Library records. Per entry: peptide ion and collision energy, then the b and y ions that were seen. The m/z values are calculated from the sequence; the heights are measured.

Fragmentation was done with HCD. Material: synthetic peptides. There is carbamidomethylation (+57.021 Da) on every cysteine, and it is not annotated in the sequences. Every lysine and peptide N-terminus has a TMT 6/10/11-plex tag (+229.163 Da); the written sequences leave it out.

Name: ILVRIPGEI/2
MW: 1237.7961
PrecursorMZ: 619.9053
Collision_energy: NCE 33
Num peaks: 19
132.102 60 y1
261.145 40 y2
318.166 30 y3
343.254 589 b1
356.258 649 b4 2+
412.800 360 b5 2+
415.219 809 y4
456.338 240 b2
461.326 60 b6 2+
489.837 90 b7 2+
528.303 100 y5
554.358 999 b8 2+
555.407 150 b3
684.404 80 y6
711.508 80 b4
783.472 150 y7
824.592 70 b5
896.556 420 y8
1107.709 20 b8

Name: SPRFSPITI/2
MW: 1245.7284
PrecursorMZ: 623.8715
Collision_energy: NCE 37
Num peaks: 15
132.102 222 y1
233.150 999 y2
317.202 424 b1
359.216 101 b4 2+
402.732 434 b5 2+
443.286 91 y4
451.258 303 b6 2+
507.800 827 b7 2+
558.324 848 b8 2+
570.356 71 b3
717.424 50 b4
804.457 101 b5
930.541 333 y8
1014.593 242 b7
1115.641 50 b8

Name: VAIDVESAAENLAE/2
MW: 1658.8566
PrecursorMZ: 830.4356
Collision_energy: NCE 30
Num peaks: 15
148.060 156 y1
219.098 281 y2
329.239 156 b1
332.182 94 y3
400.276 187 b2
446.225 62 y4
513.360 281 b3
628.387 780 b4
727.455 780 b5
856.498 999 b6
943.530 500 b7
1014.567 749 b8
1085.604 531 b9
1214.647 312 b10
1328.690 187 b11

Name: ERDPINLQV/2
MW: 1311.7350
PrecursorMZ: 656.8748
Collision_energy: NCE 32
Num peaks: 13
246.145 100 y2
359.213 40 b1
420.742 70 b5 2+
473.272 20 y4
477.764 380 b6 2+
515.314 30 b2
534.306 320 b7 2+
598.335 999 b8 2+
630.341 330 b3
683.409 130 y6
840.478 50 b5
954.521 140 b6
1067.605 100 b7

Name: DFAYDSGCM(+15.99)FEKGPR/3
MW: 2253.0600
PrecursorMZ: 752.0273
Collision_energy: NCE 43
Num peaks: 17
175.119 240 y1
272.172 130 y2
329.193 200 y3
343.729 200 y4 2+
345.197 999 b1
408.250 30 y5 2+
481.785 90 y6 2+
492.266 490 b2
563.303 779 b3
686.451 110 y4
726.366 260 b4
815.494 60 y5
841.393 549 b5
928.425 110 b6
962.562 40 y6
985.446 100 b7
1145.477 40 b8

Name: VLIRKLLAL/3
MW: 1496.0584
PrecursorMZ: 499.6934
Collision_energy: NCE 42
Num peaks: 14
132.102 318 y1
203.139 250 y2
329.239 590 b1
356.258 159 b4 2+
442.323 999 b2
471.837 68 y6 2+
528.379 204 y7 2+
534.887 23 b5 2+
555.407 500 b3
584.921 318 y8 2+
591.429 114 b6 2+
647.971 68 b7 2+
711.508 136 b4
786.565 68 y5